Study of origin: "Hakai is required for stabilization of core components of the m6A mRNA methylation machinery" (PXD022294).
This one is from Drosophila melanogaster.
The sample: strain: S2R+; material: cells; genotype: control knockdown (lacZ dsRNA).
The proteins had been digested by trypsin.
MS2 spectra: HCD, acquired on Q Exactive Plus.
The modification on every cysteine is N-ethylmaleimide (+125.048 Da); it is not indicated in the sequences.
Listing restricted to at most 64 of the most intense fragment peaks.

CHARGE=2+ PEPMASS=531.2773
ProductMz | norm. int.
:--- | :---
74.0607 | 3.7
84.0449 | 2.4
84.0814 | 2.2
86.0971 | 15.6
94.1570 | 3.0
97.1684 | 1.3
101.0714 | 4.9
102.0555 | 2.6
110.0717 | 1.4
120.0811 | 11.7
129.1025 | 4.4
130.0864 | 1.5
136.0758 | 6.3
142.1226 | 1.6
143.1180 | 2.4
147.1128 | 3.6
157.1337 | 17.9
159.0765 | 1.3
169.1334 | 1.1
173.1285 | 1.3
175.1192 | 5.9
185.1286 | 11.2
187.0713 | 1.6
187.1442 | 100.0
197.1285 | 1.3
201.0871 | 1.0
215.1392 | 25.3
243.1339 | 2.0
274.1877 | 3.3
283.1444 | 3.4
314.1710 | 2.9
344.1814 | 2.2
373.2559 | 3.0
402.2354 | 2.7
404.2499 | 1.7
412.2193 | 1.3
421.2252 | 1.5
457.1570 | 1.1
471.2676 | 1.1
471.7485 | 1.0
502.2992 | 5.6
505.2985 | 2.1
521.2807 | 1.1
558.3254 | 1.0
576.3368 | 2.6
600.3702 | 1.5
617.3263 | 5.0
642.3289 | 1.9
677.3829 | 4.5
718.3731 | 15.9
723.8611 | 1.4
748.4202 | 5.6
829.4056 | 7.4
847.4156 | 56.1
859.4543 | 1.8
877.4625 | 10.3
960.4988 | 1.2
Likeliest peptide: TIETDEVVR
Estimated confidence: very high
Chemical formula: C44H76N12O18
Monoisotopic mass: 1060.5401 Da
Mass error: -0.0 ppm
Share of listed intensity explained: 67%
Backbone bonds with an ion: 8 of 8
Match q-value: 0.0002
Protein match: Ribosome biogenesis protein BOP1 homolog (CG5033, Q7K0Y1)
Precursor neutral mass: 1060.540 Da
Order not shown by the fragments: none
Identified fragments: a1 = 74.06, imm E-H2O = 84.04, imm L/I = 86.10, imm E = 102.06, y1 = 175.12, a2 = 187.14, b2-H2O = 197.13, b2 = 215.14, int. IE = 243.13, y2 = 274.19, b3 = 344.18, y3 = 373.26, y8-H2O++ = 471.75, y4 = 502.30, y5 = 617.33, y6 = 718.37, y7-H2O = 829.41, y7 = 847.42, y8 = 960.50
Further peaks fit a co-eluting peptide: ALEATATGSLK/2 at m/z 531.30, with y1 = 147.11, b2 = 185.13, b3 = 314.17, y4 = 404.25, y5 = 505.30, y6 = 576.34, y7 = 677.38, y8 = 748.42, y9 = 877.46